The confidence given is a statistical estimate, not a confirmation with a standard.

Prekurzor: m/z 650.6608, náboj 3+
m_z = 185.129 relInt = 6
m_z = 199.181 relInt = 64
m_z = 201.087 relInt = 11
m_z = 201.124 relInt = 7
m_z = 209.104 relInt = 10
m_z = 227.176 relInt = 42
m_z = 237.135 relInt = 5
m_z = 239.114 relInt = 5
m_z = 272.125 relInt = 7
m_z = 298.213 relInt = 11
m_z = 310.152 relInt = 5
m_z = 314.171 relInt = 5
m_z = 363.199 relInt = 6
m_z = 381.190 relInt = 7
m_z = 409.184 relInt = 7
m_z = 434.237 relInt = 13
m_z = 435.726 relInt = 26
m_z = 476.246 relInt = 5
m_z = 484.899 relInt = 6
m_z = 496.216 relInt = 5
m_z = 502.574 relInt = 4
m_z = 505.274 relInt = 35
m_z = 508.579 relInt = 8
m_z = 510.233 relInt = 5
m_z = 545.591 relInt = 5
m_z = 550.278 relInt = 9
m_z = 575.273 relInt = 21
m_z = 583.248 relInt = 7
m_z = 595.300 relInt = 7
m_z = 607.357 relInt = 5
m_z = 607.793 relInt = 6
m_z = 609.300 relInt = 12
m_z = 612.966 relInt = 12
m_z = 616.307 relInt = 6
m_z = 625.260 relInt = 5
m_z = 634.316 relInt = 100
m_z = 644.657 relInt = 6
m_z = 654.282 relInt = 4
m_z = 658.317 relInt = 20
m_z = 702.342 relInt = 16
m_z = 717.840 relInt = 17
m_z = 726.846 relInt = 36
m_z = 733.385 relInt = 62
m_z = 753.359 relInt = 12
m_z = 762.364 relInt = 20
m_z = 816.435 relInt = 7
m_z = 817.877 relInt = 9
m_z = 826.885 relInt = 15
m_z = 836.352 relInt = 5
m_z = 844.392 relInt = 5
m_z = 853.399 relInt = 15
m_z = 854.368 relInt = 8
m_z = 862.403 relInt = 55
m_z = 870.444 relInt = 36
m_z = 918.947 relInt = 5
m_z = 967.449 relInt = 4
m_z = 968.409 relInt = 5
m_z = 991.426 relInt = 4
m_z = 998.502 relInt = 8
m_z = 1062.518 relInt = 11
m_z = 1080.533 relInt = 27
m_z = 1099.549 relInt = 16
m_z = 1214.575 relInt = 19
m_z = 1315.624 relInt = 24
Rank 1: LLAEAHTDTQHVEAATSR
Probability correct: 99%
Also possible: none in contention
Calculated mass: 1948.9603 Da | Mass error: +0.2 ppm | Explained intensity: 85% | Bond coverage: 15 of 17 | From protein: NADH dehydrogenase I, subunit 5 (ndhF, Q8KEB5) | Protein positions: 560-577 | Organism: Chlorobaculum tepidum | Order not fixed by the main ion series: T16-R18
Peak labels:
  363.20 y3
  434.24 y4
  505.27 y5
  634.32 y6
  733.39 y7
  870.44 y8
  435.73 y8^2+
  998.50 y9
  1099.55 y10
  550.28 y10^2+
  1214.58 y11
  607.79 y11^2+
  1315.62 y12
  658.32 y12^2+
  726.85 y13^2+
  762.36 y14^2+
  826.89 y15^2+
  862.40 y16^2+
  575.27 y16^3+
  918.95 y17^2+
  612.97 y17^3+
  227.18 b2
  298.21 b3
  1080.53 b10
  609.30 b11^2+
  616.31 y6-H2O
  717.84 y13-H2O^2+
  753.36 y14-H2O^2+
  817.88 y15-H2O^2+
  1062.52 b10-H2O
  199.18 a2
  644.66 precursor-H2O^3+
  185.13 int. LA
  201.09 int. AE
  209.10 int. AH
  237.14 int. HV
  239.11 int. HT
  272.13 int. AEA
  310.15 int. AHT
  314.17 int. LAE
  409.18 int. AEAH

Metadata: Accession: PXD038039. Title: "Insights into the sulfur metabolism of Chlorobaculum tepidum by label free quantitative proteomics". This one is from Chlorobaculum tepidum TLS. Recorded for this sample: material: extracellular sulfur globules; time: 40 hours post incubation. Digestion of the proteins employed trypsin. Fragmentation: HCD.